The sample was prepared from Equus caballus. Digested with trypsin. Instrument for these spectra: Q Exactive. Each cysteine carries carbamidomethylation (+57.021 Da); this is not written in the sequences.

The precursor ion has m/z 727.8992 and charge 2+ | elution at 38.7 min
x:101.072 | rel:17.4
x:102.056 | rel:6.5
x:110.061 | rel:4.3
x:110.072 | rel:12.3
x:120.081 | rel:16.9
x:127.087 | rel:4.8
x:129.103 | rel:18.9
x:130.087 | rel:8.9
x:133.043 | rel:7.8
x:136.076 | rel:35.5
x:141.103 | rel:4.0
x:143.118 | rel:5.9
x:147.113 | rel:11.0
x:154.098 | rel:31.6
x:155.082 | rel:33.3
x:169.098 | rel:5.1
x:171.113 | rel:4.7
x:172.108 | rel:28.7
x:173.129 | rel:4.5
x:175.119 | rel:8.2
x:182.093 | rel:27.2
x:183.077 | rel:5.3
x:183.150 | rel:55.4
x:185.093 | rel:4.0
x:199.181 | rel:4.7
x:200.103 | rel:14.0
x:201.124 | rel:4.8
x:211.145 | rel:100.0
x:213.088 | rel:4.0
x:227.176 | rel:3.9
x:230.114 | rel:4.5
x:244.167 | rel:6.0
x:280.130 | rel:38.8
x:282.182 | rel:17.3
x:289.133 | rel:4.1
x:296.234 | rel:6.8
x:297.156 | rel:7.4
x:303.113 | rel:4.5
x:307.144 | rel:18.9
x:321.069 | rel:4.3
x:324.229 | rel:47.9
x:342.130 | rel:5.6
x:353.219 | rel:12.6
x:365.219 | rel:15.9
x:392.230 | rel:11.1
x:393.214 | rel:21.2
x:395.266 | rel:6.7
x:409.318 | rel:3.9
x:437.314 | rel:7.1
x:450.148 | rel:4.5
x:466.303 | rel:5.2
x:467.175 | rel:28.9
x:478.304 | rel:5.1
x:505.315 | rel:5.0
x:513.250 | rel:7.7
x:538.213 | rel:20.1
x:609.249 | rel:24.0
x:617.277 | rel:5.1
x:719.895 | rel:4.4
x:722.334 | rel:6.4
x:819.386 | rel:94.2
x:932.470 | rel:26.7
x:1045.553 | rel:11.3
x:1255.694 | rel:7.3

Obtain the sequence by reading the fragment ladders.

Neutral mass 1453.784 Da (precursor m/z 727.8992, 2+).

Starting from water plus a proton (19.018), the y series reads from the C-terminus:
y1 147.113: +128.095 = K
y2 307.144: +160.031 = C(+57.02)
y3 467.175: +160.031 = C(+57.02)
y4 538.213: +71.038 = A
y5 609.249: +71.036 = A
y6 722.334: +113.085 = L/I
y7 819.386: +97.052 = P
y8 932.470: +113.084 = L/I
y9 1045.553: +113.083 = L/I
y11 1255.694: +210.141 = perhaps L/I + P (order unknown)
Difference between MH+ and the last y ion: 199.10 = perhaps A + Q (order unknown)

b ions read from the N-terminal end; the starting point is a proton (1.007):
b2 200.103: +199.096 = perhaps A + Q (order unknown)
b3 297.156: +97.053 = P

Given the precursor mass, the b ion at 297.156 and the y ion at 1045.553 break bonds that are 113.09 apart: L/I

Combined: {199.096}PLLLPLAACCK. These steps give only the mass of each gap. L is written for L/I.

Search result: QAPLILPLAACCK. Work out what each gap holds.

- QA: calculated 199.096, observed 199.096
Calculated mass 1453.779 Da; observed 1453.784 Da.

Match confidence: 99%
Explained peaks:
  101.072 a1
  129.103 y1-H2O
  130.087 y1-NH3
  133.043 immonium C(cam)
  141.103 int AP-CO
  147.113 y1
  169.098 int AP
  172.108 a2
  182.093 b2-H2O
  183.077 b2-NH3
  183.150 int PL-CO
  199.181 int LI-CO
  200.103 b2
  211.145 int PL
  227.176 int LI
  280.130 b3-NH3
  282.182 int APL
  289.133 y2-H2O
  297.156 b3
  303.113 int AAC
  307.144 y2
  321.069 int CC
  324.229 int PLI
  353.219 int PLAA
  392.230 b4-H2O
  393.214 b4-NH3
  395.266 int APLI
  437.314 int PLIL
  450.148 y3-NH3
  467.175 y3
  505.315 b5-H2O
  513.250 int PLAAC
  538.213 y4
  609.249 y5
  722.334 y6
  819.386 y7
  932.470 y8
  1045.553 y9
  1255.694 y11